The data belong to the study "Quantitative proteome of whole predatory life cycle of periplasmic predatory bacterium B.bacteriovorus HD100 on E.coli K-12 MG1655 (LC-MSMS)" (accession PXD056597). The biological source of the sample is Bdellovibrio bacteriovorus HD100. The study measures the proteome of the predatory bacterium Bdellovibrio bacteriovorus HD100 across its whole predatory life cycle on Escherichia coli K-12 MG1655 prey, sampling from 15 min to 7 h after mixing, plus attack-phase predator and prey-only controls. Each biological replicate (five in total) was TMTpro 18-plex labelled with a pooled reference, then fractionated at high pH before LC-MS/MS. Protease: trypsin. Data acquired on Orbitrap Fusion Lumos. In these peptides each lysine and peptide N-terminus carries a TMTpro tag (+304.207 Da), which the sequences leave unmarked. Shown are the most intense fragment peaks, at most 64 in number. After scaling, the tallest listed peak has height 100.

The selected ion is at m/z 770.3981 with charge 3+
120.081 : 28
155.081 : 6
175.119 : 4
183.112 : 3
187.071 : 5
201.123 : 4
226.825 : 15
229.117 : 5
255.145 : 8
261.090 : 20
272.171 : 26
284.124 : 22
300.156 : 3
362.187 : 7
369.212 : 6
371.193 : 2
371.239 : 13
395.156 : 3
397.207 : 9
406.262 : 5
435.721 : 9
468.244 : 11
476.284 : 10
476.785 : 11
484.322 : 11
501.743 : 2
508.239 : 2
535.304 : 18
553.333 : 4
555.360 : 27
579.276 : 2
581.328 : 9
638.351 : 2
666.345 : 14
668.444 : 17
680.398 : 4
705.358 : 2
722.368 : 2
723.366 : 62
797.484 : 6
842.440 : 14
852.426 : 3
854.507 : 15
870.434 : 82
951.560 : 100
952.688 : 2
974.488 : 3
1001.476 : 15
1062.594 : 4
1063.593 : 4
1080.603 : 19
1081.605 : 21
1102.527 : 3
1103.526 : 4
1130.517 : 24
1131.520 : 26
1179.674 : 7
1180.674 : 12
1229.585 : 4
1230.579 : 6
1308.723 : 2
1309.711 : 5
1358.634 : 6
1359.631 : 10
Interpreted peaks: imm. F (120.081); int(PG) (155.081); y1 (175.119); int(GE) (187.071); int(EV-CO) (201.123); int(EV) (229.117); y2-NH3 (255.145); int(EM) (261.090); y2 (272.171); int(EPG) (284.124); int(GEI) (300.156); int(GEIA) (371.193); y3 (371.239); int(PGEI) (397.207); b1 (406.262); int(PGEIA) (468.244); y9^2+ (476.284); y9^2+ 13C (476.785); y4 (484.322); b2 (535.304); y5 (555.360); int(PGEIAL) (581.328); a3 (638.351); b3 (666.345); y6 (668.444); b4-H2O (705.358); b4 (723.366); y7 (797.484); a5 (842.440); b5-H2O (852.426); y8 (854.507); b5 (870.434); y9 (951.560); b6 (1001.476); y10-H2O (1062.594); y10-H2O 13C (1063.593); y10 (1080.603); y10 13C (1081.605); a7 (1102.527); b7 (1130.517); b7 13C (1131.520); y11 (1179.674); b8 (1229.585); b8 13C (1230.579); y12 (1308.723); b9 (1358.634)
Proposed sequence: TEMGFMEVEPGEIALVPR
Match probability: 0.99
Elemental formula: C96[13C]7H166N22[15N]2O31S2
Calculated monoisotopic mass: 2308.1768 Da
Backbone bonds with an ion: 17 of 17
Taxon: Bdellovibrio bacteriovorus
Measured neutral mass: 2308.172 Da